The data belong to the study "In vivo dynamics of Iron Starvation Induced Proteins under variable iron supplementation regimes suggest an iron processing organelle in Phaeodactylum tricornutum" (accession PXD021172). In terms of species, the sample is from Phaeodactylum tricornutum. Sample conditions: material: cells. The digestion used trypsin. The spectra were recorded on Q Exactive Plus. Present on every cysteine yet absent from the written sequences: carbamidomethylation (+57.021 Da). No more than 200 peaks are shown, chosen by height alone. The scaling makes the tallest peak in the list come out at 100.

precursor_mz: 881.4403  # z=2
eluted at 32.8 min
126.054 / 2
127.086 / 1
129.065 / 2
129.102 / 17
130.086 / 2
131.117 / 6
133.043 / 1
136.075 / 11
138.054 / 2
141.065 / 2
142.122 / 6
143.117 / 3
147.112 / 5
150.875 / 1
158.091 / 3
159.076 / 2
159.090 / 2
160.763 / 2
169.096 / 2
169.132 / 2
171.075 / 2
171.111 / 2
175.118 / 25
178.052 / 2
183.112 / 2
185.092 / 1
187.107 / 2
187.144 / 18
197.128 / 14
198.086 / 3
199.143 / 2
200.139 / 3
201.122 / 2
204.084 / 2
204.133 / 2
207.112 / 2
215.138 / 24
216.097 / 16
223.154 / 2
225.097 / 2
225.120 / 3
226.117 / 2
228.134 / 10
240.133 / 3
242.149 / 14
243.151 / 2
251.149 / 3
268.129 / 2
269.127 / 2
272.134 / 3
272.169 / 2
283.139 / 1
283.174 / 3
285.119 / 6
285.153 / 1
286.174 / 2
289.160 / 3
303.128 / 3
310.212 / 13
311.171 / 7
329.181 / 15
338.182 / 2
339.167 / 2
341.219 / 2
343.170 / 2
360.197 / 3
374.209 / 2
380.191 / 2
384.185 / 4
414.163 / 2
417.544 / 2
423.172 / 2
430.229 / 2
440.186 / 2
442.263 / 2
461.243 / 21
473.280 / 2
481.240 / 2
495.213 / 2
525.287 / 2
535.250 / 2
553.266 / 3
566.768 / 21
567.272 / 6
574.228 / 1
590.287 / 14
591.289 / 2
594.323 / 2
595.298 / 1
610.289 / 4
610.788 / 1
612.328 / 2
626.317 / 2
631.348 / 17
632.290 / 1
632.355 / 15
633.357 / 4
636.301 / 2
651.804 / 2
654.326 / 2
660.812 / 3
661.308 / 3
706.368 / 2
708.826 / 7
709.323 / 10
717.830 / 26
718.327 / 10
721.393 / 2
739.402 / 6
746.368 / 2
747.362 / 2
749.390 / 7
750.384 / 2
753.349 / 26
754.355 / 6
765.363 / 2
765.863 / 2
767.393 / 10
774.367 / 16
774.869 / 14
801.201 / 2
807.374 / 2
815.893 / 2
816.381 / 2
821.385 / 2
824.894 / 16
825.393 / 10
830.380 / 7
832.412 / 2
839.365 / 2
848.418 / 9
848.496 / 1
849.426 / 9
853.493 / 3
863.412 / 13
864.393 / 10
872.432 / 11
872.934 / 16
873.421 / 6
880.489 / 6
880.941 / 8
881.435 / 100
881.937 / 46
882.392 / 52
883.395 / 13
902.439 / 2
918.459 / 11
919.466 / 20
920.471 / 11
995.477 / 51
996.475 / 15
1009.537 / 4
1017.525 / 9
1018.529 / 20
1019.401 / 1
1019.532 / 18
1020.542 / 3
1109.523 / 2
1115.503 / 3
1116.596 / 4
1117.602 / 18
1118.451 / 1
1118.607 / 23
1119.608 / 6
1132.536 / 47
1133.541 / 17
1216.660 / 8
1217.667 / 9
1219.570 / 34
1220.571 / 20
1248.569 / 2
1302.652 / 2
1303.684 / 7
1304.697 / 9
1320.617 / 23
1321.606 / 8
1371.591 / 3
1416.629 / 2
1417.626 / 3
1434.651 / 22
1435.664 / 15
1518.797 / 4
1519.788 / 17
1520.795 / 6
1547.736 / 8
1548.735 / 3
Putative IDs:
1. ITINTSHIEYETANR: high
Mods: none
Formula: C75H120N22O27
Precursor error: -1.9 ppm
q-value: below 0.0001
Species: Phaeodactylum tricornutum
Observed mass: 1760.866 Da
Order not shown by the fragments: I8-E9
Ion assignments:
- p++, 881.435
- y8, 995.477
- y9, 1132.536
- p++ isotope, 881.937
- y10, 1219.570
- y6, 753.349
- y12++, 717.830
- y1, 175.118
- b2, 215.138
- y11, 1320.617
- y12, 1434.651
- y9++, 566.768
- y4, 461.243
- y10 isotope, 1220.571
- a2, 187.144
- y9 isotope, 1133.541
- y13++, 774.367
- y14++, 824.894
- int(NT), 216.097
- p-NH3++, 872.934
- int(TIN), 329.181
- y12 isotope, 1435.664
- y8 isotope, 996.475
- y5, 590.287
- y13++ isotope, 774.869
- b2-H2O, 197.128
- b3-H2O, 310.212
- p-H2O++, 872.432
- Imm-Y, 136.075
- y14++ isotope, 825.393
- y12++ isotope, 718.327
- int(IN), 228.134
- b7, 767.393
- y12-NH3++, 709.323
- y7-H2O, 864.393
- y13, 1547.736
- int(TIN-H2O), 311.171
- b7-H2O, 749.390
- y12-H2O++, 708.826
- y9++ isotope, 567.272
- int(NTS-H2O), 285.119
- y6 isotope, 754.355
- a7, 739.402
- y10++, 610.289
- b9, 1009.537
- y11++ isotope, 661.308
- y2-NH3, 272.134
- int(NTS), 303.128
- int(IN-CO), 200.139
- y13 isotope, 1548.735
- int(NT-H2O), 198.086
- y12-NH3, 1417.626
- y2, 289.160
- y11++, 660.812
- y9-NH3, 1115.503
- y1-NH3, 158.091
- y3, 360.197
- int(HI), 251.149
- y5 isotope, 591.289
- y13-NH3++, 765.863
- y14-NH3++, 816.381
- int(NTSH), 440.186
- y14-H2O++, 815.893
- b4, 442.263
- y12-H2O, 1416.629
- b7-NH3, 750.384
- int(TINT), 430.229
- int(SH), 225.097
- int(HI-CO), 223.154
- int(SHI), 338.182
- y11-H2O++, 651.804
- b6-H2O, 612.328
- y13-H2O++, 765.363
- int(HIE), 380.191
- y3-NH3, 343.170
- y10++ isotope, 610.788